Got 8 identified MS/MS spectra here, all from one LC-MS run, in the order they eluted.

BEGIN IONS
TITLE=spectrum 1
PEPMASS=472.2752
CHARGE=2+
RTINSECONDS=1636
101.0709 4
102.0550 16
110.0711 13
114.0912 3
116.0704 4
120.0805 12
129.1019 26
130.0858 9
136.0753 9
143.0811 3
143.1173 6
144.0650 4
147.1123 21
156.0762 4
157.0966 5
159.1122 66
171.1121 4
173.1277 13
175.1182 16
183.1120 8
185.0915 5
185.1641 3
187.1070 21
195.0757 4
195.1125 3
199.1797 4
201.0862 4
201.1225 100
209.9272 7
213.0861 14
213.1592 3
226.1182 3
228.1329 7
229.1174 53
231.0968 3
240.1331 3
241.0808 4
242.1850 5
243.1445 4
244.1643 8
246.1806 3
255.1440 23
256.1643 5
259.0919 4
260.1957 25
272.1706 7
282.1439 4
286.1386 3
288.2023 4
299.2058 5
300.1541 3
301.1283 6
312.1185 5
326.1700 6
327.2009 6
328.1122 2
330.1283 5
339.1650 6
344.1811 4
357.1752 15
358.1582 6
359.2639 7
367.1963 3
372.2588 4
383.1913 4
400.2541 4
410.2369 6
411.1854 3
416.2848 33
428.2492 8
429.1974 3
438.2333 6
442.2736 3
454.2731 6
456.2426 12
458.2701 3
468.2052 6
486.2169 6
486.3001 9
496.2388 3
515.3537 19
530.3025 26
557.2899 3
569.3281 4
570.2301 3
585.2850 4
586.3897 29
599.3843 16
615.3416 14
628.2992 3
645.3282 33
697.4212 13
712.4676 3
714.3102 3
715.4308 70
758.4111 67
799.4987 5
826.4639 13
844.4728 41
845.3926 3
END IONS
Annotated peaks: y1 (147.1123); y2 (260.1957); y3 (359.2639); y4 (416.2848); y5 (515.3537); y6 (586.3897); y7 (715.4308); y8 (844.4728); b2 (229.1174); b3 (358.1582); b4 (429.1974); b6 (585.2850); y1-H2O (129.1019); y1-NH3 (130.0858); y2-H2O (242.1850); y7-H2O (697.4212); y8-H2O (826.4639); b4-H2O (411.1854); a2 (201.1225); a6 (557.2899); int. AVG (228.1329); int. VGV (256.1643); int. EAV-H2O (282.1439); int. EAV (300.1541); int. EEA-H2O (312.1185); int. AVGV (327.2009); int. EEA (330.1283); int. EAVG (357.1752); imm(E) (102.0550)
Top hit: VEEAVGVLK (very high, 99%)
Calculated mass: 942.5386 Da | Precursor error: -2.9 ppm | Stretches of unproven order: none

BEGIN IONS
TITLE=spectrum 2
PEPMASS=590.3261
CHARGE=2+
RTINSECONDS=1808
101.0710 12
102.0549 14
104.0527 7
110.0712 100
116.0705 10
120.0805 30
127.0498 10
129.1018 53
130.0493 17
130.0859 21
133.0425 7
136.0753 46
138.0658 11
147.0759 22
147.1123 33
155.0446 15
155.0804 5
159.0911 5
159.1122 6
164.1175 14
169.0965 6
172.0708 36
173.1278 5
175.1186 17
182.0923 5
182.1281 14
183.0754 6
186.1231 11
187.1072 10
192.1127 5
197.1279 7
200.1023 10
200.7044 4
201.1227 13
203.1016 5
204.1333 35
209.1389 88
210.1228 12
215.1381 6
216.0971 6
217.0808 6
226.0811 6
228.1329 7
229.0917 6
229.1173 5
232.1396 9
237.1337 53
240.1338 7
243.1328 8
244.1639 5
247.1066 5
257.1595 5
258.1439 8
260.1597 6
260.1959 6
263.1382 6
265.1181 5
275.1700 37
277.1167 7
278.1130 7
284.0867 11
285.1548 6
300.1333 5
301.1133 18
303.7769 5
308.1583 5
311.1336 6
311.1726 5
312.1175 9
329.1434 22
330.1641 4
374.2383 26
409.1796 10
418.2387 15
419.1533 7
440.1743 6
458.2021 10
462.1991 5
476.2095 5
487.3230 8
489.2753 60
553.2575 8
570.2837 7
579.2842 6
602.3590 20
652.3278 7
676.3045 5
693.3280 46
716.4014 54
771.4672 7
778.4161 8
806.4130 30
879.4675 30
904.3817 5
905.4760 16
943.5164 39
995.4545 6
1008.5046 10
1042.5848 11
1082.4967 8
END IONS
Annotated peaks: y1 (147.1123); y2 (204.1333); y3 (275.1700); y4 (374.2383); y5 (487.3230); y8 (771.4672); y10 (943.5164); y11 (1042.5848); b2 (237.1337); b4 (409.1796); b6 (579.2842); b7 (693.3280); b8 (806.4130); b9 (905.4760); y1-H2O (129.1018); y1-NH3 (130.0859); y2-H2O (186.1231); y2-NH3 (187.1072); y3-H2O (257.1595); y3-NH3 (258.1439); b7-NH3 (676.3045); a2 (209.1389); a8 (778.4161); int. VAG (228.1329); int. LGN (285.1548); imm(H) (110.0712)
Top hit: HVGDLGNIVAGK (very high, 99%)
Calculated mass: 1178.6408 Da | Precursor error: -2.6 ppm | Stretches of unproven order: G3-D4, L5-G6

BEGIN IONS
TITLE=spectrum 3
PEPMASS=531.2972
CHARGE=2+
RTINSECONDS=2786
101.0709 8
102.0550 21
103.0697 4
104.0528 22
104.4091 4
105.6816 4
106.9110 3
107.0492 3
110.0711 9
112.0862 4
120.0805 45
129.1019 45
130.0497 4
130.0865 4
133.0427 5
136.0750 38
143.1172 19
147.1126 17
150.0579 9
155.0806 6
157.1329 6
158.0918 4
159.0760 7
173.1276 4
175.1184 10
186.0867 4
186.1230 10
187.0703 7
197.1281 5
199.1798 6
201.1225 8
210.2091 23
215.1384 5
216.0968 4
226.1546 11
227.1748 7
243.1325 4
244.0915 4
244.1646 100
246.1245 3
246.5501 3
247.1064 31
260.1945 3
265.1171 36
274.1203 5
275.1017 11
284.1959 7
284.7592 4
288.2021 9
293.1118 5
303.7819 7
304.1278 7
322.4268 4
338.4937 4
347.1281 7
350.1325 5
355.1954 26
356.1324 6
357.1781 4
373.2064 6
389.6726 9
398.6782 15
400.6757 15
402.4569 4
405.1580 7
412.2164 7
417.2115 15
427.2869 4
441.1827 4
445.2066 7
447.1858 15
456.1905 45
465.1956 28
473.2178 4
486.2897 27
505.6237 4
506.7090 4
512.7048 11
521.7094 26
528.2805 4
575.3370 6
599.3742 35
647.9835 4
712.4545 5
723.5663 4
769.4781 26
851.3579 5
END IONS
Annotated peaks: y1 (147.1126); y2 (244.1646); y3 (373.2064); y4 (486.2897); y5 (599.3742); y6 (712.4545); y7 (769.4781); b2 (293.1118); b3 (350.1325); y1-H2O (129.1019); y1-NH3 (130.0865); y2-H2O (226.1546); y3-H2O (355.1954); b2-H2O (275.1017); b4-H2O (445.2066); a1 (102.0550); a2 (265.1171); int. GLI (284.1959); imm(Y) (136.0750)
Top hit: EYGLILEPK (very high, 99%)
Calculated mass: 1060.5805 Da | Precursor error: -0.6 ppm | Stretches of unproven order: E1-Y2

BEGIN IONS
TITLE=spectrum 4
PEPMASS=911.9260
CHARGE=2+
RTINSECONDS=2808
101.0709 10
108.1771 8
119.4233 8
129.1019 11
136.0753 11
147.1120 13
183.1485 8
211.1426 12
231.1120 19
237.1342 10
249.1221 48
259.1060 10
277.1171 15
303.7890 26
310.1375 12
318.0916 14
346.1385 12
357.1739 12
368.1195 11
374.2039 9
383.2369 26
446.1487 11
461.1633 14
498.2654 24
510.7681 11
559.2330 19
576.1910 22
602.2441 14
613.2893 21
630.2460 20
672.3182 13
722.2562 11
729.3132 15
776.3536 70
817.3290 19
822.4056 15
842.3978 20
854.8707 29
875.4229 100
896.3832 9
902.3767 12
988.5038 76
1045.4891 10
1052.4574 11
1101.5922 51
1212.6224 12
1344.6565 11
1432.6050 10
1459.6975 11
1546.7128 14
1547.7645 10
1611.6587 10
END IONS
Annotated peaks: y1 (147.1120); y3 (383.2369); y4 (498.2654); y5 (613.2893); y6 (776.3536); y7 (875.4229); y8 (988.5038); y9 (1101.5922); y11 (1344.6565); y12 (1459.6975); y13 (1546.7128); b2 (277.1171); b6 (722.2562); y1-H2O (129.1019); y10-NH3 (1212.6224); b2-H2O (259.1060); b3-H2O (346.1385); b4-H2O (461.1633); b5-H2O (576.1910); b7-H2O (817.3290); a2 (249.1221); int. HV (237.1342); int. SDD (318.0916); int. DQL (357.1739); int. DDH (368.1195); int. SDDQ (446.1487); imm(Q) (101.0709); imm(Y) (136.0753)
Top hit: EFSDDQLIVYDDHVK (very high, 99%)
Calculated mass: 1821.8421 Da | Precursor error: -2.6 ppm | Stretches of unproven order: E1-F2, D5-Q6, H13-V14

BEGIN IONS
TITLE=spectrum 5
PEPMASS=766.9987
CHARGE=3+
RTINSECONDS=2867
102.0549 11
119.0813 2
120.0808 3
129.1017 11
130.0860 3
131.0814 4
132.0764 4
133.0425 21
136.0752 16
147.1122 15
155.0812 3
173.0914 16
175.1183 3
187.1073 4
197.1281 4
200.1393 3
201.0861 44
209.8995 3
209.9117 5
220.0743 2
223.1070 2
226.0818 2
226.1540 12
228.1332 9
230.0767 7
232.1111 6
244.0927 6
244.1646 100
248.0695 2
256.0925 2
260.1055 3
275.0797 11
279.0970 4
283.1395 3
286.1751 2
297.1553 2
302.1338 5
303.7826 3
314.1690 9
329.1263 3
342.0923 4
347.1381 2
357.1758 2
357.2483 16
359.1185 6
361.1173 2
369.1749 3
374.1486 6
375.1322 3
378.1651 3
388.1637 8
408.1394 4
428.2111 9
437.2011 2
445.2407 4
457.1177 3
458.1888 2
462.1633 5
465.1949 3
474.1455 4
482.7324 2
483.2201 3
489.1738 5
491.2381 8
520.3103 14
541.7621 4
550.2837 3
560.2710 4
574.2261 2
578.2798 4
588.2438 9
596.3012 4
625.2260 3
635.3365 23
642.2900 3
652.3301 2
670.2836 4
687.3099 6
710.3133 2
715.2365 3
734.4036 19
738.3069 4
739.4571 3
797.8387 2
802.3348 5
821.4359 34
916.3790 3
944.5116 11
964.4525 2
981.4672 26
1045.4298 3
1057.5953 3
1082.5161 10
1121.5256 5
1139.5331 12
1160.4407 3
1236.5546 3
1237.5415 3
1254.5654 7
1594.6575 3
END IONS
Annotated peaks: y1 (147.1122); y2 (244.1646); y3 (357.2483); y4 (520.3103); y5 (635.3365); y6 (734.4036); y7 (821.4359); y8 (981.4672); y8^2+ (491.2381); y9 (1082.5161); y9^2+ (541.7621); y10 (1139.5331); y11 (1254.5654); b2 (201.0861); b3 (314.1690); b4 (428.2111); b5 (588.2438); b6 (687.3099); b7 (802.3348); b8 (916.3790); b9 (1045.4298); b10 (1160.4407); y1-H2O (129.1017); y1-NH3 (130.0860); y2-H2O (226.1540); y8-NH3 (964.4525); y10-H2O (1121.5256); y11-H2O (1236.5546); y11-NH3 (1237.5415); y14-H2O (1594.6575); y14-H2O^2+ (797.8387); b6-NH3 (670.2836); a2 (173.0914); a3 (286.1751); int. SV (187.1073); int. IN-CO (200.1393); int. C[Carbamidomethyl]S-CO (220.0743); int. NE-H2O (226.0818); int. IN (228.1332); int. DN (230.0767); int. C[Carbamidomethyl]V-CO (232.1111); int. NE (244.0927); int. C[Carbamidomethyl]S (248.0695); int. C[Carbamidomethyl]V (260.1055); int. NC[Carbamidomethyl] (275.0797); int. DY (279.0970); int. SVD (302.1338); int. C[Carbamidomethyl]SV-H2O (329.1263); int. C[Carbamidomethyl]SV (347.1381); int. EIN (357.1758); int. DNE (359.1185); int. NC[Carbamidomethyl]V (374.1486); int. C[Carbamidomethyl]VD (375.1322); int. VDY (378.1651); int. INC[Carbamidomethyl] (388.1637); int. VDNE (458.1888); int. C[Carbamidomethyl]SVD (462.1633); int. SVDY (465.1949); int. DNED (474.1455); int. NC[Carbamidomethyl]VD (489.1738); imm(E) (102.0549); imm(C(cam)) (133.0425); imm(Y) (136.0752)
Top hit: AEINC[Carbamidomethyl]VDNEDGTC[Carbamidomethyl]SVDYLPK (very high, 99%)
Calculated mass: 2297.9780 Da | Precursor error: -1.6 ppm | Stretches of unproven order: A1-E2

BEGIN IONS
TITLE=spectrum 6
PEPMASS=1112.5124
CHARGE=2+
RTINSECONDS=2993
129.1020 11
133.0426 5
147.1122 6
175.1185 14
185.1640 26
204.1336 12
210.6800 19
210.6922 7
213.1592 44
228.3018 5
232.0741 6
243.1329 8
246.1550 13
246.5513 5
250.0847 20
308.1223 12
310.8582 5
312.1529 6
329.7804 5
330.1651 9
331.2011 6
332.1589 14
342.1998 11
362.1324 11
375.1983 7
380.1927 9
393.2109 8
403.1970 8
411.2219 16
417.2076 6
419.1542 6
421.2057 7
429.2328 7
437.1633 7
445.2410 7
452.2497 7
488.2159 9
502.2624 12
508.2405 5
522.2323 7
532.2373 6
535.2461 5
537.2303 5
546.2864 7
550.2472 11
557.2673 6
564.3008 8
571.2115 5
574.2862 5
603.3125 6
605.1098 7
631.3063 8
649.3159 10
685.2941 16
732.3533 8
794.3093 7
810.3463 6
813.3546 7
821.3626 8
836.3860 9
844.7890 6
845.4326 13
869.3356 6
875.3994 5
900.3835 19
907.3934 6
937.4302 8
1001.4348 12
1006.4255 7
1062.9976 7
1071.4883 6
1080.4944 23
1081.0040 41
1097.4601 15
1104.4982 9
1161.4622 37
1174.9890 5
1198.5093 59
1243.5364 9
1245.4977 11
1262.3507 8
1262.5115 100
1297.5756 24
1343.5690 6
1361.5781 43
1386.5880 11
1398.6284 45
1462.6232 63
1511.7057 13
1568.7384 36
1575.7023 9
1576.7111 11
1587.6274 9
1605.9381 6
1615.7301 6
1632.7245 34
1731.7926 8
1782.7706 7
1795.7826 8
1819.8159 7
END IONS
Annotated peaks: y1 (175.1185); y2 (246.1550); y3 (375.1983); y4 (522.2323); y5 (685.2941); y6 (813.3546); y7 (900.3835); y8 (1001.4348); y9 (1161.4622); y10 (1262.5115); y11 (1361.5781); y12 (1462.6232); y13 (1575.7023); y14 (1632.7245); y15 (1795.7826); b2 (213.1592); b3 (342.1998); b4 (429.2328); b6 (649.3159); y7-CH4SO (836.3860); y8-CH4SO (937.4302); y9-CH4SO (1097.4601); y10-CH4SO (1198.5093); y11-CH4SO (1297.5756); y11-H2O (1343.5690); y12-CH4SO (1398.6284); y13-CH4SO (1511.7057); y14-CH4SO (1568.7384); y15-CH4SO (1731.7926); b4-H2O (411.2219); b5-H2O (574.2862); b6-H2O (631.3063); b8-H2O (845.4326); a2 (185.1640); int. LE (243.1329); int. SYG (308.1223); int. LES-H2O (312.1529); int. LES (330.1651); int. SYGL (421.2057); int. ESYG (437.1633); imm(C(cam)) (133.0426); y13 iso1 (1576.7111)
Top hit: VLESYGLTVTC[Carbamidomethyl]TSQYM[Oxidation]EAR (very high, 99%)
Calculated mass: 2223.0188 Da | Precursor error: -3.8 ppm | Stretches of unproven order: V1-L2

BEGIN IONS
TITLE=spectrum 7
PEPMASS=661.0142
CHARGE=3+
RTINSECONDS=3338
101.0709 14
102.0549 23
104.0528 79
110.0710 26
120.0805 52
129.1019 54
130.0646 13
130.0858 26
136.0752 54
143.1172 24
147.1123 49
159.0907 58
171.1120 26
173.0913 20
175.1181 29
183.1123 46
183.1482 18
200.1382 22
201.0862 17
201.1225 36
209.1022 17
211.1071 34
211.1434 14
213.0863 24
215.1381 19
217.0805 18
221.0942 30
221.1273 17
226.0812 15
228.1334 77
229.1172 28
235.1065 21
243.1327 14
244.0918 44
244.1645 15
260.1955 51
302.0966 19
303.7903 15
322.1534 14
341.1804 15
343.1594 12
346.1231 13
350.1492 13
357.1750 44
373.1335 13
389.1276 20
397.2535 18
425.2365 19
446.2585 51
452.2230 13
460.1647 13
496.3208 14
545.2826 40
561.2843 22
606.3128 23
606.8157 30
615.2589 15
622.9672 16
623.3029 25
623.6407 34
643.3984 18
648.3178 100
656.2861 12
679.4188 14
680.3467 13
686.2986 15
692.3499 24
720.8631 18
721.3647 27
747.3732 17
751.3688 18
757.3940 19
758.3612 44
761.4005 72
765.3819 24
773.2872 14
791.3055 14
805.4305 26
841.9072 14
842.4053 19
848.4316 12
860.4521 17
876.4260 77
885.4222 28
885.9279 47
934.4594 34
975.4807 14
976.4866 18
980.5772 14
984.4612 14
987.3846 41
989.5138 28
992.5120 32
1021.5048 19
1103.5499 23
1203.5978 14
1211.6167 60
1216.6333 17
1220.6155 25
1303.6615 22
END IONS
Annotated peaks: y1 (147.1123); y2 (260.1955); y4 (446.2585); y5 (561.2843); y6 (648.3178); y7 (761.4005); y8 (876.4260); y9 (989.5138); y10 (1103.5499); y11 (1216.6333); y12 (1303.6615); y13^2+ (720.8631); y17^2+ (934.4594); b2 (228.1334); b3 (357.1750); b7 (765.3819); b9 (992.5120); b11 (1220.6155); y1-H2O (129.1019); y1-NH3 (130.0858); b2-NH3 (211.1071); b7-H2O (747.3732); b8-H2O (860.4521); b9-NH3 (975.4807); b11-NH3 (1203.5978); a2 (200.1382); int. DGE (302.0966); int. NLD (343.1594); int. SDGE (389.1276); int. HSLN (452.2230); imm(E) (102.0549); imm(H) (110.0710); y13^2+ iso1 (721.3647)
Top hit: LNEIAHSLNLDLSDGELK (very high, 99%)
Calculated mass: 1980.0164 Da | Precursor error: +2.2 ppm | Stretches of unproven order: I4-A5, G15-E16

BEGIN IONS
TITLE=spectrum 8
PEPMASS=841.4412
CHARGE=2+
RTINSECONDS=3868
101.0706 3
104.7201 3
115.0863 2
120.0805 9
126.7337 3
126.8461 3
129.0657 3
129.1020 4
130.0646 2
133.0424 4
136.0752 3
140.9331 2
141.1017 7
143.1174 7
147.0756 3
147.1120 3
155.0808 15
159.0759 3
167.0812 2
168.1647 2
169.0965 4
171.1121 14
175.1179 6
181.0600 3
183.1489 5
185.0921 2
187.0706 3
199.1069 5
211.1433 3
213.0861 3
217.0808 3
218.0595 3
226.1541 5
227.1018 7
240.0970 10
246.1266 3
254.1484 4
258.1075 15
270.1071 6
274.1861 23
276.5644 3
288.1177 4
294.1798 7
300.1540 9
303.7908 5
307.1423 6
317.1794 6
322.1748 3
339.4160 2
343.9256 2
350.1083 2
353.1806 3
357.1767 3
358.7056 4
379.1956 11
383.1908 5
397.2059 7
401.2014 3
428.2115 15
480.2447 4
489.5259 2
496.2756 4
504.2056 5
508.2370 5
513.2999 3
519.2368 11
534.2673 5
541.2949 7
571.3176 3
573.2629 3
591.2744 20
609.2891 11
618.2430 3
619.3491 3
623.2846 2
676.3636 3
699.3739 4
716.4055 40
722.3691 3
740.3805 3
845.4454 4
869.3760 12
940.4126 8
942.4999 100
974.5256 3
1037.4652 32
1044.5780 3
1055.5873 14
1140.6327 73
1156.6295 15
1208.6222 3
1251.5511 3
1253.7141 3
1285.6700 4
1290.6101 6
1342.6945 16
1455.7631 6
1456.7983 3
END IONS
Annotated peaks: y1 (175.1179); y5 (619.3491); y6 (716.4055); y7 (845.4454); y8 (942.4999); y9 (1055.5873); y10 (1156.6295); y11 (1285.6700); y12 (1342.6945); y13 (1455.7631); b2 (227.1018); b4 (397.2059); b7 (740.3805); y6-NH3 (699.3739); b3-H2O (322.1748); b4-H2O (379.1956); b5-H2O (508.2370); b6-H2O (609.2891); b7-H2O (722.3691); a2 (199.1069); int. GET-H2O (270.1071); int. GET (288.1177); int. IGE (300.1540); int. IGET (401.2014); imm(F) (120.0805)
Top hit: EPIGETLPEPPSFLR (very high, 99%)
Calculated mass: 1680.8723 Da | Precursor error: -2.6 ppm | Stretches of unproven order: E1-P2, P11-L14

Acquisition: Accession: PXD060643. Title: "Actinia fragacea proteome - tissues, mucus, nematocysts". Sample species: Actinia fragacea. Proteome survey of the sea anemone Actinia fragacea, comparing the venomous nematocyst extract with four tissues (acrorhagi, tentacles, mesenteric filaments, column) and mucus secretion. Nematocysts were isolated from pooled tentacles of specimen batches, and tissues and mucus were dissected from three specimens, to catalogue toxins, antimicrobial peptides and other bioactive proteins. Experimental condition: extract: SDT buffer protein extract, trypsin digest. Digested with trypsin. Fragmentation: HCD; instrument: Q Exactive HF.